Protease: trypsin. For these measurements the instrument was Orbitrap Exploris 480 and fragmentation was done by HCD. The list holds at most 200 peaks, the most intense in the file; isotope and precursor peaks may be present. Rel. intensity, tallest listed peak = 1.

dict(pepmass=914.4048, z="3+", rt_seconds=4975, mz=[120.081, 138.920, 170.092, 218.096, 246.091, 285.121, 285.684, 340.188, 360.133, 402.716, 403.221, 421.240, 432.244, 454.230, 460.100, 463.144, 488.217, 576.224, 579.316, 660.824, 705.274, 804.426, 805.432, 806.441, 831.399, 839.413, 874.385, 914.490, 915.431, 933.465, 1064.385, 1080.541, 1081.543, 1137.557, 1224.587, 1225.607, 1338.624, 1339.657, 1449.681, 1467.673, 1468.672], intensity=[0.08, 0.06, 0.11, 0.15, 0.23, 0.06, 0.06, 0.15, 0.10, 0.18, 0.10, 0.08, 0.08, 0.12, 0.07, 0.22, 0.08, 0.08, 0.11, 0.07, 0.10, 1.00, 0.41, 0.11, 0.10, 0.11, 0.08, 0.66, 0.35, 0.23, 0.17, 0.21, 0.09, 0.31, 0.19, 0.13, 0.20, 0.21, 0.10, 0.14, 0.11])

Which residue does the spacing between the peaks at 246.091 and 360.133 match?
A residue mass of 114.043, that of asparagine (N), matches the observed gap of 114.042.

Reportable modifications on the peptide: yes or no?
The answer is no.

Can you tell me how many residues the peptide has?
Number of residues: 26.

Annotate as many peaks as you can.
804.426 = y8+; 805.432 = y8+ isotope; 1137.557 = y11+; 246.091 = b2+; 933.465 = y9+; 463.144 = b4+; 1080.541 = y10+; 1338.624 = y13+; 1224.587 = y12+; 402.716 = y8++; 1064.385 = b10+; 340.188 = int(PLE); 218.096 = a2+; 1467.673 = y14+; 454.230 = int(NPLE); 579.316 = y5+; 839.413 = y16++; 1468.672 = y14+ isotope; 806.441 = y8+ 2nd isotope; 360.133 = b3+; 705.274 = b6+; 403.221 = y8++ isotope; 1081.543 = y10+ isotope; 432.244 = y4+; 488.217 = int(PGAFD); 120.081 = imm F; 576.224 = b5+

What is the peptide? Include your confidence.
NMNCIEMGGNPLENSGFEPGAFDGLK
Est. probability: 99%

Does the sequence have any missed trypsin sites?
No missed cleavages.

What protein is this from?
Biglycan (Bgn, P28653), residues 185 to 210.

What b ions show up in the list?
b2, b3, b4, b5, b6 and b10.

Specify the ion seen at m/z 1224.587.
m/z 1224.587 is due to y12+, that is, the last 12 residues (SGFEPGAFDGLK), charge 1+.